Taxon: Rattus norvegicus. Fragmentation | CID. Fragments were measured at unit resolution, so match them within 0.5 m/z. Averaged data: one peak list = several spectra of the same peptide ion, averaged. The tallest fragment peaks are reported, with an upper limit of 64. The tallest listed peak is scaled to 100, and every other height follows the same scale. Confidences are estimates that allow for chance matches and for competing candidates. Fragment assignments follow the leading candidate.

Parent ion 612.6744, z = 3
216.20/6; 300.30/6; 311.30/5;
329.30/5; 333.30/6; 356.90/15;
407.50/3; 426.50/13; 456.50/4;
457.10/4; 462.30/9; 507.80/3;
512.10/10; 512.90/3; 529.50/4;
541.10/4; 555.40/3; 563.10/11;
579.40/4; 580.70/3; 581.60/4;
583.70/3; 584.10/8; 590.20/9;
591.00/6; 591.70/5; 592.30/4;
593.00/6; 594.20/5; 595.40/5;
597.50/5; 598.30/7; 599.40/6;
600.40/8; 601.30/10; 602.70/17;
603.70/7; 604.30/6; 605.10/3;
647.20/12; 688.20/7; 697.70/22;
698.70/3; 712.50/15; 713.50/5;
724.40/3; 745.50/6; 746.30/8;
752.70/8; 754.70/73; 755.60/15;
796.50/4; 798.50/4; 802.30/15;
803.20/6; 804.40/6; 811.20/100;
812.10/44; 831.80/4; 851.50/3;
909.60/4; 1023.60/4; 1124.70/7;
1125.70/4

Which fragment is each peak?
333.30 is y3 +TGR, 462.30 is y4 +E, 712.50 is y6 +LH, 356.90 is y6²⁺, 1023.60 is y9 +PVD, 512.10 is y9²⁺, 590.20 is y10²⁺ +R, 647.20 is y11²⁺ +L, 697.70 is y12²⁺ +T, 754.70 is y13²⁺ +N, 811.20 is y14²⁺ +I, 584.10 is y15³⁺ +K, 216.20 is b2 +SK, 1124.70 is b10, 563.10 is b10²⁺, 752.70 is b13²⁺ +LHE, 311.30 is b3-H2O, 796.50 is b7-NH3, 713.50 is y6 13C, 1125.70 is b10 13C

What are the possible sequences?
SKINTLRPVDLHETGR
Confidence: firm

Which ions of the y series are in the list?
y3, y4, y6, y9, y10, y11, y12, y13, y14 and y15.

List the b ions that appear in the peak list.
b2, b10 and b13.

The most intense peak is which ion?
You are looking at y14²⁺ at m/z 811.20, which corresponds to the last 14 residues (INTLRPVDLHETGR), charge 2+.

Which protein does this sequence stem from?
NXPE family member 4 (Nxpe4, Q5XI89), residues 361 to 376.